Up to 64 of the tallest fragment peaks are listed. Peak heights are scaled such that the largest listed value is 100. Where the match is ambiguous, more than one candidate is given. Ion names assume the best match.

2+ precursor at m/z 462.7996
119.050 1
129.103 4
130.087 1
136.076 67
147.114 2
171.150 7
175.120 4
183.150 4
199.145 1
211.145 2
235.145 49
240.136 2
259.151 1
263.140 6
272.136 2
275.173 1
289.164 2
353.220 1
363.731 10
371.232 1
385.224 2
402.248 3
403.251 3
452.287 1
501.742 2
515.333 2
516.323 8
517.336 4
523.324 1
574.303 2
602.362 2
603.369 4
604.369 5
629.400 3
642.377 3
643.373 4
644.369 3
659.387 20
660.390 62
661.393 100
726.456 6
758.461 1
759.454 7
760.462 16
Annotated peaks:
y1 +K	147.114
y3 +AG	275.173
y6 +AAV	516.323
y7 +L	629.400
y8 +P	726.456
y8^2	363.731
b2 +VV	199.145
y1-18	129.103
y1-17	130.087
a2	171.150
Proposed sequence: VVPLAAVAGK
Reliability: strong
Lower-ranked matches: n/a
Molecular formula: C43H77N11O11
Theoretical neutral mass: 923.5804 Da
Error: +4.6 ppm
Backbone bonds with an ion: 5 of 9
From protein: Beta-galactosidase/beta-glucuronidase (DEACI_0217, A0A8S0Y4G2)
Residues: 475-484
Species: Acididesulfobacillus acetoxydans
Measured neutral mass: 923.585 Da
Residues whose order the peaks leave open: A5-V7, A8-G9
Further peaks fit a co-eluting peptide: YVGSLLNR/2 at m/z 461.26, with y1 175.120, b2 263.140, y2 289.164, y3 402.248, y4 515.333, y5 602.362, y6 659.387, y7 758.461

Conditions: Biological source: Acididesulfobacillus acetoxydans. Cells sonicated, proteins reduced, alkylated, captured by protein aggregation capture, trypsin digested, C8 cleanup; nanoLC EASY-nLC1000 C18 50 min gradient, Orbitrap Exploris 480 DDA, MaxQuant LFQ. Conditions of this sample: strain: DSM 29876; material: cells; medium: anoxic basal medium with glycerol and yeast extract; time: mid-exponential phase; treatment: nitrate as electron acceptor (20 mM nitrate). Digestion: trypsin. The mass spectrometer used was Orbitrap Exploris 480, with HCD as the fragmentation method.